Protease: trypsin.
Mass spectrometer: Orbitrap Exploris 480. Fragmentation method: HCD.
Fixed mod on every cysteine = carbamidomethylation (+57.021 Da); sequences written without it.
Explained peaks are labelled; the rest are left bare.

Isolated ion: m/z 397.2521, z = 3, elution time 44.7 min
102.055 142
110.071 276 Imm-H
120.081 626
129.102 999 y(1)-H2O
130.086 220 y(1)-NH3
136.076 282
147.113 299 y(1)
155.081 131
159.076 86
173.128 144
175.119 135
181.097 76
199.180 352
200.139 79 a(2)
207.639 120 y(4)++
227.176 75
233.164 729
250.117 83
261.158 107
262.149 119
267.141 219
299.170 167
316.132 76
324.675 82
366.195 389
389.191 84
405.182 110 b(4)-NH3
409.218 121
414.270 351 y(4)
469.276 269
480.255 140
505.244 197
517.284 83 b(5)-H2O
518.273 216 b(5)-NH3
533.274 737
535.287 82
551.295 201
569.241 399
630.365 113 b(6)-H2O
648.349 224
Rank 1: QVHGLLKPGIK
Estimated probability: 60%
Precursor neutral mass: 1188.734 Da
Likely also present: M[Oxidation]PAAFSR (2+, m/z 398.19): y(1) 175.12, y(2) 262.15, b(3) 316.13, y(3) 409.22, y(4) 480.26, y(5) 551.30, y(6) 648.35